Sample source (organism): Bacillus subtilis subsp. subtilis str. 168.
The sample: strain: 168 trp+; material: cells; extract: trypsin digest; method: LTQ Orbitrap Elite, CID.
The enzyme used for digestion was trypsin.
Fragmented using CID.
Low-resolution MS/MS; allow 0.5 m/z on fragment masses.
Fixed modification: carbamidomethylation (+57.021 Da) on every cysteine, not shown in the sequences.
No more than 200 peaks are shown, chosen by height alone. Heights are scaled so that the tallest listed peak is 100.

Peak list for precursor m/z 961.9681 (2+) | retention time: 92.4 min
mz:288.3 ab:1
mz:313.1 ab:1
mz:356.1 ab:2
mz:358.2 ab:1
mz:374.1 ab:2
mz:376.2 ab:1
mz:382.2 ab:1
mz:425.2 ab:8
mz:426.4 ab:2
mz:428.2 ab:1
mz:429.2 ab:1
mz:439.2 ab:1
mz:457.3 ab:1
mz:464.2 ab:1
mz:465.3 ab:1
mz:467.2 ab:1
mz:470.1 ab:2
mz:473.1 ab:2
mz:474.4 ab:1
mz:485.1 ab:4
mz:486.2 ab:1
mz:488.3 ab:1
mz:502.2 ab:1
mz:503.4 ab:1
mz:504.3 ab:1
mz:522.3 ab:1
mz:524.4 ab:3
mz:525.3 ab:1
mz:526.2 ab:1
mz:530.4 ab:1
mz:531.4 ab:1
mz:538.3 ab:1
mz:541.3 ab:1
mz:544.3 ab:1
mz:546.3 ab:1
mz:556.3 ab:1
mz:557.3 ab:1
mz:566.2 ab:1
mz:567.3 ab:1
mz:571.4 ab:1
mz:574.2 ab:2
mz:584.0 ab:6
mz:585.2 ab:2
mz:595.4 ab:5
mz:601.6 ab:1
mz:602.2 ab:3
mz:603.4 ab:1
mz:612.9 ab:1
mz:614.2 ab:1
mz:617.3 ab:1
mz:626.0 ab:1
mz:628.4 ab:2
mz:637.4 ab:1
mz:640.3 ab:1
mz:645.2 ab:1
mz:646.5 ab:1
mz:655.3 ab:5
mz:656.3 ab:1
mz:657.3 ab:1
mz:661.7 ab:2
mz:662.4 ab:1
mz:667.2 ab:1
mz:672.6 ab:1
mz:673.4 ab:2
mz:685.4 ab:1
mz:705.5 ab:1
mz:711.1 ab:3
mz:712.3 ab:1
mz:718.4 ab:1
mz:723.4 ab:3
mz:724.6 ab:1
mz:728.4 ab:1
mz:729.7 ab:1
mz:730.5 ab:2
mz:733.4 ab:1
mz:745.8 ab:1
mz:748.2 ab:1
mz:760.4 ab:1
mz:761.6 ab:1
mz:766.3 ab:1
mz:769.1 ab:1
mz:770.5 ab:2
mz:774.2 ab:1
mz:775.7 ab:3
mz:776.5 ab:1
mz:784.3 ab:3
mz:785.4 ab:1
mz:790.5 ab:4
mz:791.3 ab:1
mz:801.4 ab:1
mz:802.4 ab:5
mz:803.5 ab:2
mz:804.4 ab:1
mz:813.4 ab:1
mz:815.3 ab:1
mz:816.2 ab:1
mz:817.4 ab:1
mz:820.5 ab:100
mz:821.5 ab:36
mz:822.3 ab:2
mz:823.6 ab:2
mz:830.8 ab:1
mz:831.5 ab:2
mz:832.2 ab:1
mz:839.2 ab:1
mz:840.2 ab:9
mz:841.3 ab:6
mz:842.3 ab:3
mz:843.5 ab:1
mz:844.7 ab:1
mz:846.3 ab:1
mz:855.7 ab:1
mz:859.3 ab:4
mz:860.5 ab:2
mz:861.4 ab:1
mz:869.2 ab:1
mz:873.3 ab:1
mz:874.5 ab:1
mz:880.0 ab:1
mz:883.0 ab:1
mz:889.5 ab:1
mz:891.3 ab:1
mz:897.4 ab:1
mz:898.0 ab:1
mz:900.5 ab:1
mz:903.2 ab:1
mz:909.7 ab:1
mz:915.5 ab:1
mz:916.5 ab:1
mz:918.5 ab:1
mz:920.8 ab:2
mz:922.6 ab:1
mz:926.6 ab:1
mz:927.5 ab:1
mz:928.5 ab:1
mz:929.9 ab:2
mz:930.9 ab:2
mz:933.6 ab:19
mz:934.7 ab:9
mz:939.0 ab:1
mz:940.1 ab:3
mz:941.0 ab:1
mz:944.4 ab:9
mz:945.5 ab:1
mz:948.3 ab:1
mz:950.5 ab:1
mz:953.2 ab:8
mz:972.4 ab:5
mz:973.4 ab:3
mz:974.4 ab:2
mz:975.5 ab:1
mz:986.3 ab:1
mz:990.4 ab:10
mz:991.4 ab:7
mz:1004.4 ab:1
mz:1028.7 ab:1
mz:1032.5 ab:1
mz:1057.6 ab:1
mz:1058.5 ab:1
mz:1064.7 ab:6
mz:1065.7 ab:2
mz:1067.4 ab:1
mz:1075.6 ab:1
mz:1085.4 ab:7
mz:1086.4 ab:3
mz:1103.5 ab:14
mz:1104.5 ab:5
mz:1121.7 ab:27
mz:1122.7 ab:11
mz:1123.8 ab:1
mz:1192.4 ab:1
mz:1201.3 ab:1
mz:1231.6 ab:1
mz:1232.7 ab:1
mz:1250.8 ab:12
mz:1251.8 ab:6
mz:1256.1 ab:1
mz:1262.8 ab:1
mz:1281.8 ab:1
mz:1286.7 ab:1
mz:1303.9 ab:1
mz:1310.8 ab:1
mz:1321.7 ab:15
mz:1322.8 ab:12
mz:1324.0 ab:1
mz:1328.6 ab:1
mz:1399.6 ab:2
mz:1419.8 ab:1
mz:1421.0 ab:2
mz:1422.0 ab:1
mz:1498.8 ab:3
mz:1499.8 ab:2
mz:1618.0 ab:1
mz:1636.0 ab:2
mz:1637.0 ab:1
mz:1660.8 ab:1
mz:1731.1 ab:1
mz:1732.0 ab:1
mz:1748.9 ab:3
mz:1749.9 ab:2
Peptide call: EDEEVAEGMIPQAVHIR
ID confidence: high, 99%
Also possible: none
Theoretical neutral mass: 1921.9204 Da; Mass error: +0.7 ppm; Matched intensity: 68%; Bonds covered: 14 of 16; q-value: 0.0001; Source protein: Putative sulfurtransferase YtwF (ytwF, O32072); Precursor neutral mass: 1921.922 Da; Stretches of unproven order: E1-D2, H15-I16
Fragment matches: b3 = 374.1; y3 = 425.2; y3 13C = 426.4; b4-H2O = 485.1; b4-H2O 13C = 486.2; y4 = 524.4; y4 13C = 525.3; y5 = 595.4; b5 = 602.2; b5 13C = 603.4; b6-H2O = 655.3; b6-H2O 13C = 656.3; y13²⁺ = 711.1; y6 = 723.4; y14²⁺ = 775.7; b7-H2O = 784.3; b7-H2O 13C = 785.4; b7 = 802.4; y7 = 820.5; y7 13C = 821.5; y15²⁺ = 840.2; b8 = 859.3; y8 = 933.6; y8 13C = 934.7; parent-H2O²⁺ = 953.2; b9-H2O = 972.4; b9 = 990.4; b9 13C = 991.4; y9 = 1064.7; y9 13C = 1065.7; b10-H2O = 1085.4; b10-H2O 13C = 1086.4; b10 = 1103.5; b10 13C = 1104.5; y10 = 1121.7; y10 13C = 1122.7; y11 = 1250.8; y11 13C = 1251.8; y12 = 1321.7; y12 13C = 1322.8; b13 = 1399.6; b14 = 1498.8; b14 13C = 1499.8; b16 = 1748.9; b16 13C = 1749.9